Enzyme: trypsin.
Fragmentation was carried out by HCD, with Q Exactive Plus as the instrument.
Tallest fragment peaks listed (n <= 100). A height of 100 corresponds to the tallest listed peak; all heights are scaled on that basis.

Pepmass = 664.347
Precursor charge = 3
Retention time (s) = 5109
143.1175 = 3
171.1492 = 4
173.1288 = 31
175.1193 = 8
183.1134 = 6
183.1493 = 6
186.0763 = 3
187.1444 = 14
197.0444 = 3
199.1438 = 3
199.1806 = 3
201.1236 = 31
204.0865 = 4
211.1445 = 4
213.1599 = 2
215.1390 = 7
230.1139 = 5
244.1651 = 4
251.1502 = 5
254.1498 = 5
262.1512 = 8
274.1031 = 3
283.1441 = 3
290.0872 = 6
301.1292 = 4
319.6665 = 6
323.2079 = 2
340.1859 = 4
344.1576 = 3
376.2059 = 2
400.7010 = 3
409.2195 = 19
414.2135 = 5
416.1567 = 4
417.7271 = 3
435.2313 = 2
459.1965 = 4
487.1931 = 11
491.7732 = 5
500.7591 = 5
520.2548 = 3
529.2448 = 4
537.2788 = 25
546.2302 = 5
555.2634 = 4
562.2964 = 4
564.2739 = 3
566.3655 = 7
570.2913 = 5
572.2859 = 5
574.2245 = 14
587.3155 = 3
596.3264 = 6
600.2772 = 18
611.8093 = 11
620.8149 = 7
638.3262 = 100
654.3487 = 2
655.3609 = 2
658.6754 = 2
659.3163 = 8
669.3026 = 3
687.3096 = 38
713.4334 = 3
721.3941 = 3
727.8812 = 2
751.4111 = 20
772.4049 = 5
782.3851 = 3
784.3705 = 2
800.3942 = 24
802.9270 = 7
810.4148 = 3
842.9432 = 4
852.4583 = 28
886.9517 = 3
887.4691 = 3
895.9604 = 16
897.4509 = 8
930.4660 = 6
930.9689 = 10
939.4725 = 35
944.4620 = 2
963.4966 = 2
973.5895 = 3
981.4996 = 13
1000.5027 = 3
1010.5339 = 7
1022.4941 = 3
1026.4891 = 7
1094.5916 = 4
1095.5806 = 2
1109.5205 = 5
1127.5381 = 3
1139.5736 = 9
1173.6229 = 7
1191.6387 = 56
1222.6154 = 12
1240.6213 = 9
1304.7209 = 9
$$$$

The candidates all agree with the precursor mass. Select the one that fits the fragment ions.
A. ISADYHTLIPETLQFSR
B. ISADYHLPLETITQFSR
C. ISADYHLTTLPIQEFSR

Choose B, ISADYHLPLETITQFSR.

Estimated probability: 99%
Annotation: 175.12 (y1), 262.15 (y2), 409.22 (y3), 537.28 (y4), 638.33 (y5), 319.67 (y5^2), 751.41 (y6), 376.21 (y6^2), 852.46 (y7), 981.50 (y8), 1094.59 (y9), 1191.64 (y10), 596.33 (y10^2), 1304.72 (y11), 721.39 (y12^2), 802.93 (y13^2), 895.96 (y15^2), 939.47 (y16^2), 201.12 (b2), 687.31 (b6), 344.16 (b6^2), 800.39 (b7), 400.70 (b7^2), 897.45 (b8), 1010.53 (b9), 1139.57 (b10), 570.29 (b10^2), 1240.62 (b11), 620.81 (b11^2), 727.88 (b13^2), 520.25 (y4-NH3), 417.73 (y7-H2O^2), 963.50 (y8-H2O), 1173.62 (y10-H2O), 587.32 (y10-H2O^2), 886.95 (y15-H2O^2), 930.47 (y16-H2O^2), 930.97 (y16-NH3^2), 183.11 (b2-H2O), 254.15 (b3-H2O), 669.30 (b6-H2O), 782.39 (b7-H2O), 1222.62 (b11-H2O), 611.81 (b11-H2O^2), 173.13 (a2), 244.17 (a3), 659.32 (a6), 772.40 (a7), 658.68 (prec-NH3^3), 183.15 (int. LP-CO), 187.14 (int. TI-CO), 211.14 (int. LP), 215.14 (int. TI), 230.11 (int. TQ), 251.15 (int. HL), 274.10 (int. SAD), 301.13 (int. YH), 340.19 (int. PLE), 414.21 (int. YHL), 416.16 (int. DYH), 487.19 (int. ADYH), 529.24 (int. DYHL)